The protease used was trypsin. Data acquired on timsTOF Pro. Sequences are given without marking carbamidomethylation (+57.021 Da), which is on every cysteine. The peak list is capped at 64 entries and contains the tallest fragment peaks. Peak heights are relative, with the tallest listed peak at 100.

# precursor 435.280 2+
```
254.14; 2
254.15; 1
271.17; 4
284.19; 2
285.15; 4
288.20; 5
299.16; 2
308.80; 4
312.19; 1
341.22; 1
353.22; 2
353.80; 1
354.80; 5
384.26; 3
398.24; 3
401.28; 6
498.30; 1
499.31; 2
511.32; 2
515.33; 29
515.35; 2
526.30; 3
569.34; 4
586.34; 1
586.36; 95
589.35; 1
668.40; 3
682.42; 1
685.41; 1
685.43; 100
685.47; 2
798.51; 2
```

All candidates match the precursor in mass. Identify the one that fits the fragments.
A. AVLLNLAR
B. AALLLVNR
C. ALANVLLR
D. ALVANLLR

D

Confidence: 0.99
Peak annotations: 271.17 (y2-NH3), 284.19 (b3), 285.15 (int(VAN)), 288.20 (y2), 384.26 (y3-NH3), 401.28 (y3), 498.30 (y4-NH3), 515.33 (y4), 569.34 (y5-NH3), 586.36 (y5), 668.40 (y6-NH3), 685.43 (y6), 798.51 (y7)